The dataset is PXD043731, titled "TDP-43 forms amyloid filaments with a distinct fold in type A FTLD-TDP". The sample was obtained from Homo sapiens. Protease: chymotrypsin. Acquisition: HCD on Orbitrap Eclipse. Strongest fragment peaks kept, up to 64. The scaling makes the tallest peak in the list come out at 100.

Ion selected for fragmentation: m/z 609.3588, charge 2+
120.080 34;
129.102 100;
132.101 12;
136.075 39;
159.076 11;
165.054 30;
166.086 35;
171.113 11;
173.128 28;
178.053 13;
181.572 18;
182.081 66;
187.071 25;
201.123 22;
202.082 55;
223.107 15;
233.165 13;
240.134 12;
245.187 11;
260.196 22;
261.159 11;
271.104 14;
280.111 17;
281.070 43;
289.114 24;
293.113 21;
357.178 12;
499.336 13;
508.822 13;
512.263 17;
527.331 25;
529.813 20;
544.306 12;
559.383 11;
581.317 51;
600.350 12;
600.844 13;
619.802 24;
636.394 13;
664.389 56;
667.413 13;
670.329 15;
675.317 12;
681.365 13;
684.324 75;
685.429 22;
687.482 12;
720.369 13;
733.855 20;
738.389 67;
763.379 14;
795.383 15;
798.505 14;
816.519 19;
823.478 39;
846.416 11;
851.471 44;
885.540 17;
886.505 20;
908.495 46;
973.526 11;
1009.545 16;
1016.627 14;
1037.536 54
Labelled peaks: 202.082 b2 | 289.114 b3 | 886.505 b8 | 816.519 y7 | 271.104 b3-H2O | 1016.627 y9 | 798.505 y7-H2O | 600.844 prec-NH3++ | 508.822 y9++ | 600.350 prec-H2O++ | 132.101 y1 | 687.482 y6 | 245.187 y2 | 559.383 y5 | 973.526 b9
Candidates:
  SNSLEKKVSLL | near certain, 99%
Monoisotopic mass: 1216.7027 Da; Error: +0.3 ppm; Explained intensity: 16%; Backbone bonds with an ion: 8 of 10; Protein: TNF receptor-associated factor 3 (TRAF3, Q13114); Precursor neutral mass: 1216.703 Da; Stretches of unproven order: S1-N2, K7-V8